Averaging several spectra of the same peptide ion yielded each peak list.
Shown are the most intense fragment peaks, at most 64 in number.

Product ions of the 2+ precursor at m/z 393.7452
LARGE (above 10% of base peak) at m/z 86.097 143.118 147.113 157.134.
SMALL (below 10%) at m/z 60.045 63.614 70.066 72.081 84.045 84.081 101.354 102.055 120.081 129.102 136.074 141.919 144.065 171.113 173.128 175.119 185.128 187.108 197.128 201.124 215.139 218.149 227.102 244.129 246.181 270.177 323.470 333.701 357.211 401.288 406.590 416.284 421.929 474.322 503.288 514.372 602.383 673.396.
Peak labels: 147.11 [y1+ +K] | 218.15 [y2+ +A] | 503.29 [y4+ +ER] | 673.40 [y6+ +AV] | 185.13 [b2+ +LA] | 129.10 [y1-H2O+] | 201.12 [y2-NH3+] | 157.13 [a2+] | 143.12 [AV-CO internal] | 171.11 [AV internal] | 72.08 [imm. V] | 84.05 [imm. E-H2O] | 84.08 [imm. K-NH3] | 86.10 [imm. L/I] | 102.06 [imm. E]
Proposed peptide: LAVERAK - fairly confident, 90%; alternatively IAEVRAK - doubtful, 10%
More than one peptide fits the precursor and some of the fragments.
Modifications: none | Protein match: Protein ELYS (Ahctf1, Q8CJF7) | Residues: 1011-1017 | Species: Mus musculus

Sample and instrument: The origin of the sample is Mus musculus. The fragments were produced by HCD.